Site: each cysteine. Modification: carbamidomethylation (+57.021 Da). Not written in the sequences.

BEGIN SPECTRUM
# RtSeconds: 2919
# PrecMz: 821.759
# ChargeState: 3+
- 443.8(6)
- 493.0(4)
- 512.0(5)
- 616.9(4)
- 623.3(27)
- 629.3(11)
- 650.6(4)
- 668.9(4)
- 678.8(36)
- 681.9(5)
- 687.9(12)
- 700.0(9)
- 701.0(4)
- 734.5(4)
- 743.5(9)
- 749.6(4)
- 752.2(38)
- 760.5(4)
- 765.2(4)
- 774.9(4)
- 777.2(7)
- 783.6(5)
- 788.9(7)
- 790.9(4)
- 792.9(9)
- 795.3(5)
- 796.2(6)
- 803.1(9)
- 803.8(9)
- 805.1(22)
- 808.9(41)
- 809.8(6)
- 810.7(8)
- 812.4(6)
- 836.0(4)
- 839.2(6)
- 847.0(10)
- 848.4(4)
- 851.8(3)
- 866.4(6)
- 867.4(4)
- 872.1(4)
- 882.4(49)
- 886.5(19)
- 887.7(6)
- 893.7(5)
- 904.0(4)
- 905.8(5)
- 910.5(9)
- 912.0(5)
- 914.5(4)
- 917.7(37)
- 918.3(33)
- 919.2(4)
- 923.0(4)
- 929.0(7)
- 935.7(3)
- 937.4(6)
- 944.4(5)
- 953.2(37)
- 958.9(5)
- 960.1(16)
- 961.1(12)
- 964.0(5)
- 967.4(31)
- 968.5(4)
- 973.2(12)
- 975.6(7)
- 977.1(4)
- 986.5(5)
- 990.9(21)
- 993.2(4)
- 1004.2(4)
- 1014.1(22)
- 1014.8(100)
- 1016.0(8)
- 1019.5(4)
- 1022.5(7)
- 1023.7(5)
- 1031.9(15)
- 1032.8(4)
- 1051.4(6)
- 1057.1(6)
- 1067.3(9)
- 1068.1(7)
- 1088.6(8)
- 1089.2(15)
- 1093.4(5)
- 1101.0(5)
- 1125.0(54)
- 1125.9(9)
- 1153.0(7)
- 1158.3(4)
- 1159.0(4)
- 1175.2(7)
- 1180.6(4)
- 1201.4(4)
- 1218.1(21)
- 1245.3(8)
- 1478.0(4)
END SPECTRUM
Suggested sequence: LTDAEVAFLEEPYVPHLIVGHN, probability 99%
Modifications: none; Monoisotopic mass: 2462.2482 Da; Explained intensity: 42%; Source protein: Aryl-alcohol dehydrogenase-like predicted oxidoreductase (C8U37_1158, A0A2T5IGK0); Position in protein: 305-326; Protein's organism: Trichococcus patagoniensis; Measured neutral mass: 2462.255 Da; Order not shown by the fragments: L1-T2, P12-V14, P15-N22
Peak identities:
* 512.0 = b5-H2O
* 623.3 = y11(2+)
* 629.3 = b6
* 678.8 = y12-H2O(2+)
* 687.9 = y12(2+)
* 700.0 = b7
* 701.0 = b7 13C
* 752.2 = y13(2+)
* 808.9 = y14(2+)
* 847.0 = b8
* 882.4 = y15(2+)
* 886.5 = y8
* 917.7 = y16(2+)
* 960.1 = b9
* 961.1 = b9 13C
* 967.4 = y17(2+)
* 1031.9 = y18(2+)
* 1067.3 = y19(2+)
* 1088.6 = b20-H2O(2+)
* 1089.2 = b10
* 1125.0 = y20(2+)
* 1245.3 = y11

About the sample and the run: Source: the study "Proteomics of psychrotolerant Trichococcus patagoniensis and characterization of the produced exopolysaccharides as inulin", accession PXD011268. The sample was sourced from Trichococcus patagoniensis. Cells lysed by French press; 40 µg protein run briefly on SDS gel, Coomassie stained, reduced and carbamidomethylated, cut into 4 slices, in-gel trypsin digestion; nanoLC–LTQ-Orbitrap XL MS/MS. The sample: strain: DSM 18806T; material: cells; treatment: growth at 0 °C; extract: French press lysate, in-gel tryptic digest; fraction: gel slice c. Digest: trypsin. Method used for fragmentation: CID. Low-resolution MS/MS; allow 0.5 m/z on fragment masses.